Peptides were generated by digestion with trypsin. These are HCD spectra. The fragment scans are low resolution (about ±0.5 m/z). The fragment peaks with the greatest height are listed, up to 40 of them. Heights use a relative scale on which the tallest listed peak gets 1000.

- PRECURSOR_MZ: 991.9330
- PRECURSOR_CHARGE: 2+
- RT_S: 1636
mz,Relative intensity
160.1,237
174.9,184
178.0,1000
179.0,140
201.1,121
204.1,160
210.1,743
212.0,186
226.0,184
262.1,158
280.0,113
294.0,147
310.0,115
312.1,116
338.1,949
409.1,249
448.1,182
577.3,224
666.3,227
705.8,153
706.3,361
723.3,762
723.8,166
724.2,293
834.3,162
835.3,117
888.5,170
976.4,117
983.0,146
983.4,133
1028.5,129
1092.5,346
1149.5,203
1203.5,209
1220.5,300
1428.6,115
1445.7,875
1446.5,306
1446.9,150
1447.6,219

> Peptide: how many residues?
17 residues.

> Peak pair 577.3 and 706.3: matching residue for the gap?
The residue mass of glutamate (E) is 129.0, which matches the gap of 129.0.

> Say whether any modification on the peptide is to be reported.
Yes, this peptide carries cyclisation to pyroglutamate on the N-terminus.

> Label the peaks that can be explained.
448.1 = y4 | 577.3 = y5 +E | 706.3 = y6 +E | 834.3 = y7 +K | 1092.5 = y9 +EE | 1220.5 = y10 +Q | 1445.7 = y12 +PQ | 723.3 = y12^2 | 338.1 = b3 +[Gln->pyro-Glu]-QPE | 409.1 = b4 +A | 1149.5 = b10 | 1203.5 = y10-17 | 1428.6 = y12-17 | 310.0 = a3 | 983.0 = prec-18^2 | 1446.5 = y12 iso1

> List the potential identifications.
* [Gln->pyro-Glu]-QPEAEPQQEEKEEASDR 0.99